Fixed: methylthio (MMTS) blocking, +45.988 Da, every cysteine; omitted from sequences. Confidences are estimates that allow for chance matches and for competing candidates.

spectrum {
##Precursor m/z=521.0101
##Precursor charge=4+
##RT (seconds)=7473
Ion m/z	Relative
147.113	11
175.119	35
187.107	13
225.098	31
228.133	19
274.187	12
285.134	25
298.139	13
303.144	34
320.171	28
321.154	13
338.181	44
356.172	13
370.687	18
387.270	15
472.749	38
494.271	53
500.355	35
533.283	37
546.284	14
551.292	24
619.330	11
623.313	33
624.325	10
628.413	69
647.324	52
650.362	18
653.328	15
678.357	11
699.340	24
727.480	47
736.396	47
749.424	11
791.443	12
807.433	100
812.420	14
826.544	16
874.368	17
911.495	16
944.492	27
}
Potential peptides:
#1 YRVNNEDVFHALEGVYR, near certain
Calculated mass: 2080.0126 Da | Precursor mass error: -0.6 ppm | Share of listed intensity explained: 59% | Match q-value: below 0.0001 | Protein's organism: Saccharomyces cerevisiae
Peak annotations: y1 175.119, y2 338.181, y4 494.271, y5 623.313, y6 736.396, y7 807.433, y8 944.492, y8^2+ 472.749, y9^2+ 546.284, y11^2+ 653.328, b2 320.171, b4 533.283, b5 647.324, y2-NH3 321.154, b2-NH3 303.144, b7-NH3 874.368, a5 619.330, FH internal 285.134, FHA internal 356.172

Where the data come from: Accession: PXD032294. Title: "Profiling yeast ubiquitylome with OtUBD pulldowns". The sample is from Saccharomyces cerevisiae. Conditions of this sample: material: whole cell lysate, affinity pulldown eluate; medium: YPD; time: mid-exponential phase. Digest: trypsin. Instrument: Q Exactive.